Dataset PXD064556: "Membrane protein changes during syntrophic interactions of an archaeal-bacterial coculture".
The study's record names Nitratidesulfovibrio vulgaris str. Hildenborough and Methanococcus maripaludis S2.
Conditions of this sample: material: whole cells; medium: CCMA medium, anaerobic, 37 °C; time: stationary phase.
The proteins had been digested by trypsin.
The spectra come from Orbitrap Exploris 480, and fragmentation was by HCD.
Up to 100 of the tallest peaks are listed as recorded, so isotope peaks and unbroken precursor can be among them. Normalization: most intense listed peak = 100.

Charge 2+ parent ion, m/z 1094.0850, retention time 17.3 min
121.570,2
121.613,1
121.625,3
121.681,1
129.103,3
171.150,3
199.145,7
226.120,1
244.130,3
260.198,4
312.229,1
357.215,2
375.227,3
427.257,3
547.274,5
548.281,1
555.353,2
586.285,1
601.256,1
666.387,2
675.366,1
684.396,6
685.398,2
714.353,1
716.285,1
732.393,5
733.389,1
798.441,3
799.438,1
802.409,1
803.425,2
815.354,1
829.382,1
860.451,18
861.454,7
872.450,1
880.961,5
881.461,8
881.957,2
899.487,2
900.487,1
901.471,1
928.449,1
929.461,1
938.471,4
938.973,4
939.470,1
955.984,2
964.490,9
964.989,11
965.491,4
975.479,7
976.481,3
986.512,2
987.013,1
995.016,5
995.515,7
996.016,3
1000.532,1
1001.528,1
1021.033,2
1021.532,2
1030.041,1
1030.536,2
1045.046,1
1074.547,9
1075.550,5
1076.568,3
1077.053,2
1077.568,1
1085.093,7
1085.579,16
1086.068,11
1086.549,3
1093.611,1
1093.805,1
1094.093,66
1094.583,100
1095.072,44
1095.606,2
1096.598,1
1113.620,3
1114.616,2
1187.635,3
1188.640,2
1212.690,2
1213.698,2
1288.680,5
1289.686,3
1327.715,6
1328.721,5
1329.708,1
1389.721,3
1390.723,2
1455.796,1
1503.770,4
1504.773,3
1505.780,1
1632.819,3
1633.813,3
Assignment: VVIDKENTTIVDGAGKGDDIK (almost certain, 99%)
Share of listed intensity explained: 48% | Cleavages seen: 18 of 20 | Species: Nitratidesulfovibrio vulgaris
Identified fragments: 260.20 y(2), 375.23 y(3), 547.27 y(5), 675.37 y(6), 732.39 y(7), 803.43 y(8), 860.45 y(9), 975.48 y(10), 1074.55 y(11), 1187.64 y(12), 1288.68 y(13), 1389.72 y(14), 1503.77 y(15), 1632.82 y(16), 880.96 y(17)²⁺, 938.47 y(18)²⁺, 995.02 y(19)²⁺, 199.15 b(2), 312.23 b(3), 427.26 b(4), 555.35 b(5), 684.40 b(6), 798.44 b(7), 899.49 b(8), 1000.53 b(9), 1113.62 b(10), 1212.69 b(11), 1327.72 b(12), 964.49 b(19)²⁺, 1021.03 b(20)²⁺, 129.10 y(1)-H2O, 357.22 y(3)-H2O, 872.45 y(17)-NH3²⁺, 666.39 b(6)-H2O, 955.98 b(19)-NH3²⁺, 171.15 a(2), 1085.58 prec-NH3²⁺, 244.13 DK internal, 548.28 y(5) M+1, 685.40 b(6) M+1, 799.44 b(7) M+1, 861.45 y(9) M+1, 881.46 y(17)²⁺ M+1, 881.96 y(17)²⁺ M+2, 900.49 b(8) M+1, 938.97 y(18)²⁺ M+1, 939.47 y(18)²⁺ M+2, 964.99 b(19)²⁺ M+1, 965.49 b(19)²⁺ M+2, 976.48 y(10) M+1, 995.52 y(19)²⁺ M+1, 996.02 y(19)²⁺ M+2, 1001.53 b(9) M+1, 1021.53 b(20)²⁺ M+1, 1075.55 y(11) M+1, 1114.62 b(10) M+1, 1188.64 y(12) M+1, 1213.70 b(11) M+1, 1289.69 y(13) M+1, 1328.72 b(12) M+1, 1390.72 y(14) M+1, 1504.77 y(15) M+1, 1505.78 y(15) M+2, 1633.81 y(16) M+1